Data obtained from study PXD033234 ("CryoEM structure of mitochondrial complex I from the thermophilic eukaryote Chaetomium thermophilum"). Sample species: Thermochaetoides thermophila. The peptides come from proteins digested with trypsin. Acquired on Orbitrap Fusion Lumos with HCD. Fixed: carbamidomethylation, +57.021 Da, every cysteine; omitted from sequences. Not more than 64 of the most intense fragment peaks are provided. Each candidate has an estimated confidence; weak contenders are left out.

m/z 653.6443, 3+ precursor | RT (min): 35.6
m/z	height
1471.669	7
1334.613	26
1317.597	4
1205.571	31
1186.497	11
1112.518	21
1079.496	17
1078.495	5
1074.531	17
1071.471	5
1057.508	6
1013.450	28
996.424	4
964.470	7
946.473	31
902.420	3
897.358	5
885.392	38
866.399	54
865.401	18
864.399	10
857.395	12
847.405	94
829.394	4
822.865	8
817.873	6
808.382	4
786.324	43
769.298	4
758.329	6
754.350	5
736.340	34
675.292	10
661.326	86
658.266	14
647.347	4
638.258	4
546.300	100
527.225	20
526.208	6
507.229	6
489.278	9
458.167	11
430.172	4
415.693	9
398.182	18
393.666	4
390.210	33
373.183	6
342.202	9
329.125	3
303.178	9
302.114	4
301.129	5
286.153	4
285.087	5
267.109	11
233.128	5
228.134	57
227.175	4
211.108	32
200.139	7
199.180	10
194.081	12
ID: VQPYHEMQVWDGVSGAR, 99%
Calculated mass: 1957.9105 Da
Protein's organism: Chaetomium thermophilum
Neutral mass: 1957.911 Da
Fragment ions: y6 (546.300); y8 (847.405); y7 (661.326); b2 (228.134); y15^2 (866.399); internal-PYHEMQ (786.324); b7 (885.392); y13^2 (736.340); y4 (390.210); b2-NH3 (211.108); y9 (946.473); y11 (1205.571); b8 (1013.450); y12 (1334.613); b9 (1112.518); internal-PYHE (527.225); internal-PYH (398.182); y10 (1074.531); internal-PYHEM (658.266); b15^2 (857.395); internal-HE (267.109); y3 (303.178); y5 (489.278); y8-NH3^2 (415.693); y13 (1471.669); a2 (200.139); y4-NH3 (373.183); internal-HEMQ (526.208); y14^2 (817.873); b8^2 (507.229); y10-NH3 (1057.508); b6 (754.350); internal-YH (301.129); y3-NH3 (286.153); y8-H2O (829.394); b8-NH3 (996.424); internal-WD (302.114); internal-YHE (430.172); y12-NH3 (1317.597)
Another precursor seems to contribute: ILDVGCGLGGTSR, 2+, precursor 652.83. Ions: b2 (227.175); b3 (342.202); y7 (647.347); y9 (864.399); y11 (1078.495)